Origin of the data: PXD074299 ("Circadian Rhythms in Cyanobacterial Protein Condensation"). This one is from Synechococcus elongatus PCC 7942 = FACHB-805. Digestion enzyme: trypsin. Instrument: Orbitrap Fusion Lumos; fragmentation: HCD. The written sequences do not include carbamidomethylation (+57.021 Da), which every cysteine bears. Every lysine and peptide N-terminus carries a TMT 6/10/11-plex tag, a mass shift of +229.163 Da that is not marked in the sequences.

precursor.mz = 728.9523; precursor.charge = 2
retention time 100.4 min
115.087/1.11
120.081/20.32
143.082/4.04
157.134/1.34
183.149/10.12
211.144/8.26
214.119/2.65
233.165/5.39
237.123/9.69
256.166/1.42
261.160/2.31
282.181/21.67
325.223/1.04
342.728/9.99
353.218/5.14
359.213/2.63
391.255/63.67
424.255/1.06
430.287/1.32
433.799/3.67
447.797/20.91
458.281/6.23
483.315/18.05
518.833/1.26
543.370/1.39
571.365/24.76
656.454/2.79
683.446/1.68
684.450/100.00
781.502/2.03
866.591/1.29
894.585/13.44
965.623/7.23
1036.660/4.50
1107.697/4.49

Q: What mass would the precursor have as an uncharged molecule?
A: 1455.890 Da = 2 × (m/z − 1.00728).

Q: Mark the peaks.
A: 237.123: y2 +FA, 359.213: b1 +E, 458.281: b2 +V, 571.365: b3 +L, 684.450: b4 +L, 781.502: b5 +P, 894.585: b6 +I, 965.623: b7 +A, 1036.660: b8 +A, 1107.697: b9 +A, 430.287: a2, 543.370: a3, 656.454: a4, 866.591: a6, 115.087: AA-CO internal, 143.082: AA internal, 183.149: LP-CO internal, 211.144: LP internal, 214.119: AAA internal, 233.165: LF-CO internal, 256.166: IAA internal, 261.160: LF internal, 282.181: PIA internal, 353.218: PIAA internal, 424.255: PIAAA internal, 120.081: imm F

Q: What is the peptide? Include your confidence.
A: EVLLPIAAALFA
How sure: very strong, 99%

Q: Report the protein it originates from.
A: NAD(P)H-quinone oxidoreductase subunit J (ndhJ, Q31P07), residues 48 to 59 (not unique: other genes encoding it, 2).

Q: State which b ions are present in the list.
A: b1, b2, b3, b4, b5, b6, b7, b8 and b9.

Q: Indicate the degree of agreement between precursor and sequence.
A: Calculated m/z: 728.9525; error: -0.2 ppm.